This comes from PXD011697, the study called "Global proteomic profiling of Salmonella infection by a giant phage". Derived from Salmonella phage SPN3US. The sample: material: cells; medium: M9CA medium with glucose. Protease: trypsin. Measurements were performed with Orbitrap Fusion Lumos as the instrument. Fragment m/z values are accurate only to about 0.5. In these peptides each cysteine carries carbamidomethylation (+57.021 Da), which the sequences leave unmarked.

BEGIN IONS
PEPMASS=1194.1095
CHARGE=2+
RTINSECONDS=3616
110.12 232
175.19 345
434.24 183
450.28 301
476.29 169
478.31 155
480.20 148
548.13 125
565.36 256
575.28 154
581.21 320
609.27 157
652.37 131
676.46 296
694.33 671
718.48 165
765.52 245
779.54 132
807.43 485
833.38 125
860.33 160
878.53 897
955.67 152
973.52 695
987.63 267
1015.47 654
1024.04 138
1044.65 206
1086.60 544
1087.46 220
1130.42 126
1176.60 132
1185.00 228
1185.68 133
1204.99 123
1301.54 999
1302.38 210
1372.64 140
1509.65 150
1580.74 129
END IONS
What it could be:
  LLNHSELAHAPCAPGTLETLSR (prob. 99%)
Mods: only the fixed ones | Molecular formula: C102H167N31O33S | Calculated monoisotopic mass: 2386.2063 Da | Explained intensity: 80% | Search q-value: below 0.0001 | Precursor neutral mass: 2386.204 Da | Order not shown by the fragments: L1-N3, P11-C12, P14-T16, L17-E18, T19-S21
Assigned peaks:
175.19: y1
476.29: y4
718.48: y6
973.52: y9
1044.65: y10
1301.54: y12
1372.64: y13
1509.65: y14
1580.74: y15
955.67: y18++
1024.04: y19++
478.31: b4
565.36: b5
694.33: b6
807.43: b7
878.53: b8
1015.47: b9
1086.60: b10
676.46: b6-H2O
450.28: a4
779.54: a7
987.63: a9
1185.00: parent-H2O++
110.12: imm(H)
1087.46: b10 iso1
1302.38: y12 iso1